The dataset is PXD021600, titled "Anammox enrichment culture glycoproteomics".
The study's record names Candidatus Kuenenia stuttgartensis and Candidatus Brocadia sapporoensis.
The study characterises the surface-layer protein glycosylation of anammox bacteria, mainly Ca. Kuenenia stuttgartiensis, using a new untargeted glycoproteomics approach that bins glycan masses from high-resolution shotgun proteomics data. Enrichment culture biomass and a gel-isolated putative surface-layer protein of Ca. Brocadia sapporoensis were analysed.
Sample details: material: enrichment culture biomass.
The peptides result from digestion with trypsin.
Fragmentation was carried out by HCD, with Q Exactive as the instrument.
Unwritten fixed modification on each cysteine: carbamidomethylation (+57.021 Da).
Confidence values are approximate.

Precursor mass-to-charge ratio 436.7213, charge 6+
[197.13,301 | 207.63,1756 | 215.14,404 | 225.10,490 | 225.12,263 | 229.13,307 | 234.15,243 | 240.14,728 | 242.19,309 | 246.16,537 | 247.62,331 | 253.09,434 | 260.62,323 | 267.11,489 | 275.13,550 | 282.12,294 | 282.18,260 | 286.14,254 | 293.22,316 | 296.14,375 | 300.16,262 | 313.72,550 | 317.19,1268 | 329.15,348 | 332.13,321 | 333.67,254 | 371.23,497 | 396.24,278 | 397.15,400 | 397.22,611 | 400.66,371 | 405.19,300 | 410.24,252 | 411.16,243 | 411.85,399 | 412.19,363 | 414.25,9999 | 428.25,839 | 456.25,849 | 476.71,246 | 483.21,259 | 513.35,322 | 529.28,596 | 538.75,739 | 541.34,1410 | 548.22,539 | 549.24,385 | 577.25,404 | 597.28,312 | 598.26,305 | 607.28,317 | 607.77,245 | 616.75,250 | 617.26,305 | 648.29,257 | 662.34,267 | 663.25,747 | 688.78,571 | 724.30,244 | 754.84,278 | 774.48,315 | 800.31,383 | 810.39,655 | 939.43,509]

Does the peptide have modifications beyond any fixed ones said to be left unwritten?
Nope.

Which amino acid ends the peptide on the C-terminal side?
The residue is arginine (R).

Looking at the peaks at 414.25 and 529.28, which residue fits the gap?
The difference is 115.03, which corresponds to aspartate (D), residue mass 115.03.

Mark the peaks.
y2 246.16, y3 317.19, y4 414.25, y4^2 207.63, y5 529.28, y6^2 333.67, y8 810.39, y9 939.43, y10^2 538.75, y11^2 607.28, y14^2 754.84, b2 242.19, b3 371.23, b5 541.34, y2-NH3 229.13, y4-H2O 396.24, y4-NH3 397.22, b4-NH3^2 234.15, internal IT-H2O 197.13, internal IT 215.14, internal SH 225.10, internal PAA 240.14, internal HD 253.09, internal HE 267.11, internal HH 275.13, internal GSH 282.12, internal HSA 296.14, internal SGHD 397.15, internal HESG 411.16, internal HHH 412.19, internal KELG 428.25

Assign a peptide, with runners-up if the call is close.
LKELGITAGSHSAHHHESGHDPAAR, probability 98%